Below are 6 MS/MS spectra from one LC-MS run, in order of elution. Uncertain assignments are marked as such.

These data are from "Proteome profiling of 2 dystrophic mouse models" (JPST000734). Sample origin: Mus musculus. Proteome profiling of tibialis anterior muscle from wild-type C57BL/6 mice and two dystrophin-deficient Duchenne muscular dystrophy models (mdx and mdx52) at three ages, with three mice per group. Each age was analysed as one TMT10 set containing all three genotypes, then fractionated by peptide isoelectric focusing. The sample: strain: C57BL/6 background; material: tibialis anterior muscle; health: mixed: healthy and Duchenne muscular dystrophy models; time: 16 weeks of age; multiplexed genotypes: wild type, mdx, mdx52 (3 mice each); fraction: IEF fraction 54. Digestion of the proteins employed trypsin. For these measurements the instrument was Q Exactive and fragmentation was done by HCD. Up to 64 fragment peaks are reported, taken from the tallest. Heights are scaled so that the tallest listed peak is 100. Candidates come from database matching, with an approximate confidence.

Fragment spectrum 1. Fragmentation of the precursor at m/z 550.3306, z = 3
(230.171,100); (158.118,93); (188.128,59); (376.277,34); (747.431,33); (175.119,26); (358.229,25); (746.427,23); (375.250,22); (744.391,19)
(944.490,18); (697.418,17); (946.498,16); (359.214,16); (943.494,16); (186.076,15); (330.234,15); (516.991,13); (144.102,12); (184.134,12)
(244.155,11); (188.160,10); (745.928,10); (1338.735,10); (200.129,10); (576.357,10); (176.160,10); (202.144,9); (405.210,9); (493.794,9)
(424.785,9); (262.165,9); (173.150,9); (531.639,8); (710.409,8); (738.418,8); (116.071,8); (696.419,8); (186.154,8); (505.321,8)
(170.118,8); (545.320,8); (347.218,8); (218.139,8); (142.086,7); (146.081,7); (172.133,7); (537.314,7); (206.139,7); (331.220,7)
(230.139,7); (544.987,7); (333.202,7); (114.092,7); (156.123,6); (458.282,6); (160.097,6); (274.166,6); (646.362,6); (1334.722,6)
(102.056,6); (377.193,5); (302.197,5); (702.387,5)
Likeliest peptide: [TMT6plex]-K[Succinyl]K[TMT6plex]EEAEK[TMT6plex]
Confidence in the match: 0.40
Alternatives: none close
Matched peaks:
(230.171,100) "cleaved tag"; (158.118,93) "?"; (188.128,59) "?"; (376.277,34) "y1"; (747.431,33) "?"; (175.119,26) "?"; (358.229,25) "?"; (746.427,23) "?"; (375.250,22) "?"; (744.391,19) "?"
(944.490,18) "?"; (697.418,17) "?"; (946.498,16) "?"; (359.214,16) "?"; (943.494,16) "?"; (186.076,15) "?"; (330.234,15) "?"; (516.991,13) "?"; (144.102,12) "?"; (184.134,12) "?"
(244.155,11) "y2-H2O++"; (188.160,10) "?"; (745.928,10) "?"; (1338.735,10) "?"; (200.129,10) "?"; (576.357,10) "y3"; (176.160,10) "?"; (202.144,9) "?"; (405.210,9) "?"; (493.794,9) "?"
(424.785,9) "?"; (262.165,9) "?"; (173.150,9) "?"; (531.639,8) "?"; (710.409,8) "?"; (738.418,8) "?"; (116.071,8) "?"; (696.419,8) "?"; (186.154,8) "?"; (505.321,8) "y2"
(170.118,8) "?"; (545.320,8) "?"; (347.218,8) "?"; (218.139,8) "?"; (142.086,7) "?"; (146.081,7) "?"; (172.133,7) "?"; (537.314,7) "b4++"; (206.139,7) "?"; (331.220,7) "?"
(230.139,7) "?"; (544.987,7) "?"; (333.202,7) "?"; (114.092,7) "?"; (156.123,6) "?"; (458.282,6) "b1"; (160.097,6) "?"; (274.166,6) "?"; (646.362,6) "?"; (1334.722,6) "?"
(102.056,6) "imm E"; (377.193,5) "?"; (302.197,5) "?"; (702.387,5) "?"

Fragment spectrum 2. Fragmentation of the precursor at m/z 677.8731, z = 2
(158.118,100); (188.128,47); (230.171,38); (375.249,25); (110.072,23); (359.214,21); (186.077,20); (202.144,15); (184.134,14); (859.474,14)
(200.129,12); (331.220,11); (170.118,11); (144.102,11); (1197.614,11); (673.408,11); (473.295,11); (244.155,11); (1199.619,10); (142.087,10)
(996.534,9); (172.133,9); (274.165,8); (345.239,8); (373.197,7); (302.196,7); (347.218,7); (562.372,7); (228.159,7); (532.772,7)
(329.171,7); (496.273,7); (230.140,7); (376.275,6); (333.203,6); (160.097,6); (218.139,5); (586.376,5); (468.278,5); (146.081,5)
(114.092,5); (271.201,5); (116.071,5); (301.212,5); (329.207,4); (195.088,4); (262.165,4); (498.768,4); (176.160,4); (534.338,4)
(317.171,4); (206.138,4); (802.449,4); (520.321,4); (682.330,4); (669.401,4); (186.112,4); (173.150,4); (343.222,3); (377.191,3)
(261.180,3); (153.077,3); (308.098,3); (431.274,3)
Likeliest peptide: [TMT6plex]-EHGESLD[Dehydrated]K[TMT6plex]
Confidence in the match: 0.90
Alternatives: none close
Source protein: Titin (Ttn, A2ASS6); Position in protein: 23686-23693; Protein's organism: Mus musculus; Residues the ladder does not order: none
Matched peaks:
(158.118,100) "?"; (188.128,47) "?"; (230.171,38) "cleaved tag"; (375.249,25) "?"; (110.072,23) "imm H"; (359.214,21) "b1"; (186.077,20) "?"; (202.144,15) "?"; (184.134,14) "?"; (859.474,14) "y6"
(200.129,12) "?"; (331.220,11) "a1"; (170.118,11) "?"; (144.102,11) "?"; (1197.614,11) "?"; (673.408,11) "y4"; (473.295,11) "y2"; (244.155,11) "?"; (1199.619,10) "?"; (142.087,10) "?"
(996.534,9) "y7"; (172.133,9) "?"; (274.165,8) "?"; (345.239,8) "?"; (373.197,7) "?"; (302.196,7) "?"; (347.218,7) "?"; (562.372,7) "?"; (228.159,7) "?"; (532.772,7) "?"
(329.171,7) "?"; (496.273,7) "b2"; (230.140,7) "?"; (376.275,6) "y1"; (333.203,6) "?"; (160.097,6) "?"; (218.139,5) "?"; (586.376,5) "y3"; (468.278,5) "a2"; (146.081,5) "?"
(114.092,5) "?"; (271.201,5) "?"; (116.071,5) "?"; (301.212,5) "?"; (329.207,4) "?"; (195.088,4) "?"; (262.165,4) "?"; (498.768,4) "y7++"; (176.160,4) "?"; (534.338,4) "?"
(317.171,4) "?"; (206.138,4) "?"; (802.449,4) "y5"; (520.321,4) "?"; (682.330,4) "b4"; (669.401,4) "?"; (186.112,4) "?"; (173.150,4) "?"; (343.222,3) "?"; (377.191,3) "?"
(261.180,3) "?"; (153.077,3) "?"; (308.098,3) "?"; (431.274,3) "?"

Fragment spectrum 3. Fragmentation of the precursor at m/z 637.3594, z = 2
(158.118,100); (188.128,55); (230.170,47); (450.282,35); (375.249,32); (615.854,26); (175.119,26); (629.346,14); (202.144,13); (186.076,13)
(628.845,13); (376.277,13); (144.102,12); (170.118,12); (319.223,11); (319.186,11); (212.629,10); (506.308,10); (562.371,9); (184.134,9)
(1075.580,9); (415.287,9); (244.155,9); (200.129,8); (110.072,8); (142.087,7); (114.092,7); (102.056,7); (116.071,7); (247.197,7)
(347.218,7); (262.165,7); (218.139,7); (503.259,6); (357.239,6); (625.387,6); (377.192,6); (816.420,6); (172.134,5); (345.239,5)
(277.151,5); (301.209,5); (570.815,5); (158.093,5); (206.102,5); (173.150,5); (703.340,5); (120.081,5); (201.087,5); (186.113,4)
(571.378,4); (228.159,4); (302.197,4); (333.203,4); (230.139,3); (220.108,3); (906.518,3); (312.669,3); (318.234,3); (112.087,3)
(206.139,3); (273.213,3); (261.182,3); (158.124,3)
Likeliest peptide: [TMT6plex]-AR[Deamidated]LAEQAER
Confidence in the match: 0.40
Alternatives: none close
Matched peaks:
(158.118,100) "?"; (188.128,55) "?"; (230.170,47) "cleaved tag"; (450.282,35) "?"; (375.249,32) "?"; (615.854,26) "?"; (175.119,26) "y1"; (629.346,14) "p-NH3++ M+1"; (202.144,13) "?"; (186.076,13) "?"
(628.845,13) "p-NH3++"; (376.277,13) "?"; (144.102,12) "?"; (170.118,12) "?"; (319.223,11) "?"; (319.186,11) "?"; (212.629,10) "?"; (506.308,10) "?"; (562.371,9) "?"; (184.134,9) "?"
(1075.580,9) "?"; (415.287,9) "?"; (244.155,9) "?"; (200.129,8) "?"; (110.072,8) "?"; (142.087,7) "?"; (114.092,7) "?"; (102.056,7) "imm E"; (116.071,7) "?"; (247.197,7) "?"
(347.218,7) "?"; (262.165,7) "?"; (218.139,7) "?"; (503.259,6) "y4"; (357.239,6) "?"; (625.387,6) "b4-NH3"; (377.192,6) "?"; (816.420,6) "y7"; (172.134,5) "?"; (345.239,5) "?"
(277.151,5) "?"; (301.209,5) "b1"; (570.815,5) "?"; (158.093,5) "y1-NH3"; (206.102,5) "?"; (173.150,5) "?"; (703.340,5) "y6"; (120.081,5) "?"; (201.087,5) "?"; (186.113,4) "?"
(571.378,4) "b3"; (228.159,4) "?"; (302.197,4) "?"; (333.203,4) "?"; (230.139,3) "?"; (220.108,3) "?"; (906.518,3) "?"; (312.669,3) "?"; (318.234,3) "?"; (112.087,3) "imm R-NH3"
(206.139,3) "?"; (273.213,3) "a1"; (261.182,3) "?"; (158.124,3) "?"

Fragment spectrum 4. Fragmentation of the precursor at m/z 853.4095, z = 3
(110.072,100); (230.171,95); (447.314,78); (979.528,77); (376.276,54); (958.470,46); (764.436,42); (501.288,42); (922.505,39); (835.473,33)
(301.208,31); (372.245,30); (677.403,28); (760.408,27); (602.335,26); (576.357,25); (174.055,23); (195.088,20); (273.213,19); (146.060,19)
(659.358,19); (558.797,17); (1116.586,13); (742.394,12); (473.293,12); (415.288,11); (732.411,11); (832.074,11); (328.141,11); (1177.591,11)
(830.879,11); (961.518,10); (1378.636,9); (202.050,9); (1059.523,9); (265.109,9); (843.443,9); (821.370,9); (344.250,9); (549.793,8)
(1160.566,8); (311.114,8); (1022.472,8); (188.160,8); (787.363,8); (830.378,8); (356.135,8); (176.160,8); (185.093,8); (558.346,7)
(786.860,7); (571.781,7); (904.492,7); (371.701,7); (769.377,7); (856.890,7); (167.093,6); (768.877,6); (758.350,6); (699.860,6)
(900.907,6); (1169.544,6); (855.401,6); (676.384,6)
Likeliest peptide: [TMT6plex]-AAETGTM[Oxidation]DTTW[Dioxidation]HGSASTEAK[TMT6plex]
Confidence in the match: 0.85
Alternatives: none close
Source protein: Protein prune homolog 2 (Prune2, Q52KR3); Position in protein: 1774-1793; Protein's organism: Mus musculus; Residues the ladder does not order: M7-D8, T9-W11
Matched peaks:
(110.072,100) "imm H"; (230.171,95) "cleaved tag"; (447.314,78) "y2"; (979.528,77) "y8"; (376.276,54) "y1"; (958.470,46) "b8-CH4SO"; (764.436,42) "y5"; (501.288,42) "b3"; (922.505,39) "y7"; (835.473,33) "y6"
(301.208,31) "b1"; (372.245,30) "b2"; (677.403,28) "y4"; (760.408,27) "b6"; (602.335,26) "b4"; (576.357,25) "y3"; (174.055,23) "?"; (195.088,20) "internal HG"; (273.213,19) "a1"; (146.060,19) "?"
(659.358,19) "b5"; (558.797,17) "y9++"; (1116.586,13) "y9"; (742.394,12) "b6-H2O"; (473.293,12) "a3"; (415.288,11) "?"; (732.411,11) "a6"; (832.074,11) "p-CH4SO+++"; (328.141,11) "internal W[Dioxidation]H-CO"; (1177.591,11) "?"
(830.879,11) "?"; (961.518,10) "y8-H2O"; (1378.636,9) "b11-CH4SO"; (202.050,9) "?"; (1059.523,9) "b9-CH4SO"; (265.109,9) "?"; (843.443,9) "b7-CH4SO"; (821.370,9) "?"; (344.250,9) "a2"; (549.793,8) "y9-H2O++"
(1160.566,8) "b10-CH4SO"; (311.114,8) "?"; (1022.472,8) "b8"; (188.160,8) "?"; (787.363,8) "?"; (830.378,8) "?"; (356.135,8) "internal W[Dioxidation]H"; (176.160,8) "?"; (185.093,8) "?"; (558.346,7) "y3-H2O"
(786.860,7) "?"; (571.781,7) "?"; (904.492,7) "y7-H2O"; (371.701,7) "?"; (769.377,7) "y12++ M+1"; (856.890,7) "?"; (167.093,6) "internal HG-CO"; (768.877,6) "y12++"; (758.350,6) "?"; (699.860,6) "?"
(900.907,6) "?"; (1169.544,6) "?"; (855.401,6) "?"; (676.384,6) "?"

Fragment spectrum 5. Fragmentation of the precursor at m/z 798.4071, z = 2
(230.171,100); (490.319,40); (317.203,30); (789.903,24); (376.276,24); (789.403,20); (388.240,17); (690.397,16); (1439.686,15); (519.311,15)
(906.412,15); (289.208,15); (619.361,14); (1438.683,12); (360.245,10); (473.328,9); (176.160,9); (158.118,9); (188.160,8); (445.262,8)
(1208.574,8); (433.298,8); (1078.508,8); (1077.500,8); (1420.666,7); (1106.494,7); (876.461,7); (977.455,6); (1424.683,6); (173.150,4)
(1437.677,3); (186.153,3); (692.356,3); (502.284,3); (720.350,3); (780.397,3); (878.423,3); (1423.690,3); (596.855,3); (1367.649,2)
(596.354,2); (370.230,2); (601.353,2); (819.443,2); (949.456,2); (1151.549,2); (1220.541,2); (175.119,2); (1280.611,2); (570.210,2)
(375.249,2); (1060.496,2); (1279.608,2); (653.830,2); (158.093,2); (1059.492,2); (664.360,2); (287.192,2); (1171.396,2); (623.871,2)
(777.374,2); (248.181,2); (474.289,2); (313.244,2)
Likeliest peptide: [TMT6plex]-SAGGW[Dioxidation]GEAEGGK[TMT6plex]
Confidence in the match: 0.90
Alternatives: none close
Source protein: Ryanodine receptor 1 (Ryr1, E9PZQ0); Position in protein: 1339-1350; Protein's organism: Mus musculus; Residues the ladder does not order: none
Matched peaks:
(230.171,100) "cleaved tag"; (490.319,40) "y3"; (317.203,30) "b1"; (789.903,24) "p-H2O++ M+1"; (376.276,24) "y1"; (789.403,20) "p-H2O++"; (388.240,17) "b2"; (690.397,16) "y5"; (1439.686,15) "?"; (519.311,15) "?"
(906.412,15) "b7"; (289.208,15) "a1"; (619.361,14) "y4"; (1438.683,12) "?"; (360.245,10) "a2"; (473.328,9) "?"; (176.160,9) "?"; (158.118,9) "?"; (188.160,8) "?"; (445.262,8) "b3"
(1208.574,8) "y10"; (433.298,8) "y2"; (1078.508,8) "a9"; (1077.500,8) "y8-NH3"; (1420.666,7) "?"; (1106.494,7) "b9"; (876.461,7) "y7"; (977.455,6) "b8"; (1424.683,6) "?"; (173.150,4) "?"
(1437.677,3) "?"; (186.153,3) "?"; (692.356,3) "a5"; (502.284,3) "b4"; (720.350,3) "b5"; (780.397,3) "?"; (878.423,3) "a7"; (1423.690,3) "?"; (596.855,3) "?"; (1367.649,2) "?"
(596.354,2) "?"; (370.230,2) "b2-H2O"; (601.353,2) "y4-H2O"; (819.443,2) "y6"; (949.456,2) "a8"; (1151.549,2) "y9"; (1220.541,2) "b11"; (175.119,2) "?"; (1280.611,2) "y11 M+1"; (570.210,2) "?"
(375.249,2) "?"; (1060.496,2) "?"; (1279.608,2) "y11"; (653.830,2) "?"; (158.093,2) "?"; (1059.492,2) "?"; (664.360,2) "?"; (287.192,2) "?"; (1171.396,2) "?"; (623.871,2) "?"
(777.374,2) "b6"; (248.181,2) "?"; (474.289,2) "a4"; (313.244,2) "?"

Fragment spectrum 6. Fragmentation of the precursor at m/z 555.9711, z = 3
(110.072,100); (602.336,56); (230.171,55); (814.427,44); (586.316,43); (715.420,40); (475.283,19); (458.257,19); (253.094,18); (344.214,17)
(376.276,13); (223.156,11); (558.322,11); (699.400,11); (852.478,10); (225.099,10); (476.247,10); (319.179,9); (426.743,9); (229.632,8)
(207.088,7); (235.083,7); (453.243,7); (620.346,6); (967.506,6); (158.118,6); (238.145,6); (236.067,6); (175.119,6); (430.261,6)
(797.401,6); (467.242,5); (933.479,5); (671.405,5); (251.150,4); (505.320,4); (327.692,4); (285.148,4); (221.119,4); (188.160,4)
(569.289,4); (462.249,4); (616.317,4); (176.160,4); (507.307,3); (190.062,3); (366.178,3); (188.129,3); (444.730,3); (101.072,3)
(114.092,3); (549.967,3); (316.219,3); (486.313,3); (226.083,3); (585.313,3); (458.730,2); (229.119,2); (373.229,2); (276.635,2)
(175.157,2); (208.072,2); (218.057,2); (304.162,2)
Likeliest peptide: [TMT6plex]-NNQIDHID[Dehydrated]EK[TMT6plex]
Confidence in the match: 0.90
Alternatives: none close
Source protein: Lumican (Lum, P51885); Position in protein: 75-84; Protein's organism: Mus musculus; Residues the ladder does not order: none
Matched peaks:
(110.072,100) "imm H"; (602.336,56) "y3"; (230.171,55) "cleaved tag"; (814.427,44) "b5"; (586.316,43) "b3"; (715.420,40) "y4"; (475.283,19) "?"; (458.257,19) "b2"; (253.094,18) "internal DH"; (344.214,17) "b1"
(376.276,13) "y1"; (223.156,11) "internal HI-CO"; (558.322,11) "a3"; (699.400,11) "b4"; (852.478,10) "y5"; (225.099,10) "internal DH-CO"; (476.247,10) "b6++"; (319.179,9) "?"; (426.743,9) "y5++"; (229.632,8) "?"
(207.088,7) "?"; (235.083,7) "?"; (453.243,7) "?"; (620.346,6) "?"; (967.506,6) "y6"; (158.118,6) "?"; (238.145,6) "?"; (236.067,6) "?"; (175.119,6) "?"; (430.261,6) "a2"
(797.401,6) "b5-NH3"; (467.242,5) "b6-H2O++"; (933.479,5) "b6-H2O"; (671.405,5) "a4"; (251.150,4) "internal HI"; (505.320,4) "y2"; (327.692,4) "?"; (285.148,4) "?"; (221.119,4) "?"; (188.160,4) "?"
(569.289,4) "b3-NH3"; (462.249,4) "?"; (616.317,4) "?"; (176.160,4) "?"; (507.307,3) "?"; (190.062,3) "?"; (366.178,3) "internal IDH"; (188.129,3) "?"; (444.730,3) "?"; (101.072,3) "imm Q"
(114.092,3) "?"; (549.967,3) "p-H2O+++"; (316.219,3) "a1"; (486.313,3) "?"; (226.083,3) "?"; (585.313,3) "y3-NH3"; (458.730,2) "?"; (229.119,2) "internal ID"; (373.229,2) "?"; (276.635,2) "?"
(175.157,2) "?"; (208.072,2) "?"; (218.057,2) "?"; (304.162,2) "?"